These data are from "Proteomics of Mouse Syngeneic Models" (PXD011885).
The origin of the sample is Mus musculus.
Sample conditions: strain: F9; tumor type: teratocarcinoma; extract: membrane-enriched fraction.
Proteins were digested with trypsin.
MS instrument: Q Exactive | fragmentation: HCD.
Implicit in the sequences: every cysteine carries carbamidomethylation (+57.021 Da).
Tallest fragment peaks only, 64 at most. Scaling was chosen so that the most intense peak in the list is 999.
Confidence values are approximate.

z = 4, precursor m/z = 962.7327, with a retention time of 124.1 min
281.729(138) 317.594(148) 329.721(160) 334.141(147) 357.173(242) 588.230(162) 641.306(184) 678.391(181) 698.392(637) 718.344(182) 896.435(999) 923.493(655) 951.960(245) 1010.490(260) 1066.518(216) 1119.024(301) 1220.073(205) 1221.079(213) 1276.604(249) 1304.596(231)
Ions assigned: y7 698.392, y17^2 896.435, y19^2 +VE 1010.490, y25^2 1304.596, b3 +LQD 357.173, y9-17 923.493, y18-18^2 951.960, y20-17^2 1066.518
Candidate: LQDISELLATGVGLSDSEVEPDGEHNTTELPQAVAGR
How sure: 0.60